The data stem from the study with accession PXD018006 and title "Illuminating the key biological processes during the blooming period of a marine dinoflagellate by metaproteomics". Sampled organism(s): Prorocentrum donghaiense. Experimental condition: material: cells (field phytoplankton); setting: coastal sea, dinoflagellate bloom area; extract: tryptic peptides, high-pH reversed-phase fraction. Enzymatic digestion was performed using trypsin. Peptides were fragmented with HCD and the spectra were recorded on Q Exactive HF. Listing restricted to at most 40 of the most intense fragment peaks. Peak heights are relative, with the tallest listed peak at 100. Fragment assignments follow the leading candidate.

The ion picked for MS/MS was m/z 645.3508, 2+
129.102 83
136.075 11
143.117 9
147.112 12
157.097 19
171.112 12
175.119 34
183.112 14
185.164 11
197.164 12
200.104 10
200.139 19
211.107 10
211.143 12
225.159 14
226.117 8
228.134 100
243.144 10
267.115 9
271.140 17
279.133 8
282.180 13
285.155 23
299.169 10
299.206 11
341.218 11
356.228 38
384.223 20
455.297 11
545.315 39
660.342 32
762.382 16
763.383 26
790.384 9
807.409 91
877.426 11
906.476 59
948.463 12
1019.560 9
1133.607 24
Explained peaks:
| m/z | ion |
|---|---|
| 175.119 | y1 +R |
| 545.315 | y5 |
| 660.342 | y6 +D |
| 807.409 | y7 +F |
| 906.476 | y8 +V |
| 1019.560 | y9 +L |
| 1133.607 | y11 +GG |
| 157.097 | b2 +GV |
| 271.140 | b4 +GG |
| 384.223 | b5 +L |
| 790.384 | y7-NH3 |
| 129.102 | a2 |
| 243.144 | a4 |
| 356.228 | a5 |
| 143.117 | int GL-CO |
| 171.112 | int GL |
| 228.134 | int GGL |
Putative peptide: GVGGLVFDANGKR
Certainty: 0.99
PTMs: none
Calculated mass: 1288.6888 Da
Precursor mass error: -1.3 ppm
Intensity explained: 67%
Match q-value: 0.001
Order taken from the database: G1-V2, A9-K12